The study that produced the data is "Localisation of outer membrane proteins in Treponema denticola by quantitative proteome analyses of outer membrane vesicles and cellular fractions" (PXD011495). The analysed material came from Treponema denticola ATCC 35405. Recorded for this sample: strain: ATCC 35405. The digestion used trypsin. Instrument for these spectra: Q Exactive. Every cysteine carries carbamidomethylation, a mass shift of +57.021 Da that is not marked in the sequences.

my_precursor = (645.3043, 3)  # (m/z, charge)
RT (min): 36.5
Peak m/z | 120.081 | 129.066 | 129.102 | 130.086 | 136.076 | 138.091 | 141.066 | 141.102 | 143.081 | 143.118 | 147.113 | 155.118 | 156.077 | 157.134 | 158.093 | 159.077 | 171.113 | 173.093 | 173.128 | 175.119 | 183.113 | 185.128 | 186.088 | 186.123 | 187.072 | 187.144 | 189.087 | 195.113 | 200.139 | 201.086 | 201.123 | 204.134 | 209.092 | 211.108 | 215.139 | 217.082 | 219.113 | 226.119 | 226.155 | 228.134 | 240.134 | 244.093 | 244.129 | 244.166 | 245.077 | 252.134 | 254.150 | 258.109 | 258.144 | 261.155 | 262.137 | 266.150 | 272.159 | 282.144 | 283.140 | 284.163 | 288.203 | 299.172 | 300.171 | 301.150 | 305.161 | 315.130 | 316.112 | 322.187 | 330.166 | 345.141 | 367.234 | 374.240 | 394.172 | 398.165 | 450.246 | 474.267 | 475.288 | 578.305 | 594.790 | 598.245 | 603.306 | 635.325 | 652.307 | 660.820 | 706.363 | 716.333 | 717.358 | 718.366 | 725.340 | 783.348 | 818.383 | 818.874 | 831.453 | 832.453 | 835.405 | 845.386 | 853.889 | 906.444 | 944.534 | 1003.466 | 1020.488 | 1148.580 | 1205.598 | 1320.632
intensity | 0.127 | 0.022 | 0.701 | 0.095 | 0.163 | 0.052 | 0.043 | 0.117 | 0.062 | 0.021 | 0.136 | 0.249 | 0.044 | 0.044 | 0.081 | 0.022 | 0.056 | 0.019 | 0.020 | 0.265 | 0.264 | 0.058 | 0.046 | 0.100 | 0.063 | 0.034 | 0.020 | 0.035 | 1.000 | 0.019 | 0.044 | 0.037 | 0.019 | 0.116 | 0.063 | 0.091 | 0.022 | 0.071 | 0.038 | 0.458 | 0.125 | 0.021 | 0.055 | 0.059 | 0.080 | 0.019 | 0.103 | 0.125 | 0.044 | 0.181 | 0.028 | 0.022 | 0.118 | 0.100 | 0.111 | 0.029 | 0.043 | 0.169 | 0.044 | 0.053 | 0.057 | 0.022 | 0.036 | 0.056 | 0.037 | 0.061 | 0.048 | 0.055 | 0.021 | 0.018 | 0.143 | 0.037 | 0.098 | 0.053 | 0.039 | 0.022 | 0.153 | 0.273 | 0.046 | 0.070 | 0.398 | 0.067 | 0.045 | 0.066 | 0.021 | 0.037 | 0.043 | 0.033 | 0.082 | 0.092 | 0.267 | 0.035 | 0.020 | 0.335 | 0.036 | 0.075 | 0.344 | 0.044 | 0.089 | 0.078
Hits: {"NLAADEN(+0.98)GKNAEAGQGAFR": "very high"}
Error: -0.8 ppm
Explained intensity: 58%
Source protein: Isoleucine--tRNA ligase (ileS, Q73JB2)
Position in protein: 319-337
Taxon: Treponema denticola
Annotated peaks: y1 (175.119); y2 (322.187); y4 (450.246); y5 (578.305); y6 (635.325); y7 (706.363); y8 (835.405); y9 (906.444); y10 (1020.488); y11 (1148.580); y12 (1205.598); y12++ (603.306); y13 (1320.632); y13++ (660.820); y14++ (725.340); y17++ (853.889); b2 (228.134); b3 (299.172); y1-NH3 (158.093); y2-NH3 (305.161); y10-NH3 (1003.466); y12-NH3++ (594.790); y13-NH3++ (652.307); y14-H2O++ (716.333); b2-NH3 (211.108); b3-NH3 (282.144); a2 (200.139); internal-AG (129.066); internal-AA (143.081); internal-LA-CO (157.134); internal-AD-CO (159.077); internal-AE-CO (173.093); internal-LA (185.128); internal-NA (186.088); internal-GK (186.123); internal-AD (187.072); internal-AE (201.086); internal-DE-CO (217.082); internal-AF (219.113); internal-DE (245.077); internal-AAD (258.109); internal-N(+0.98)GK (301.150); internal-NAE (315.130); internal-ADE (316.112); Imm-F (120.081)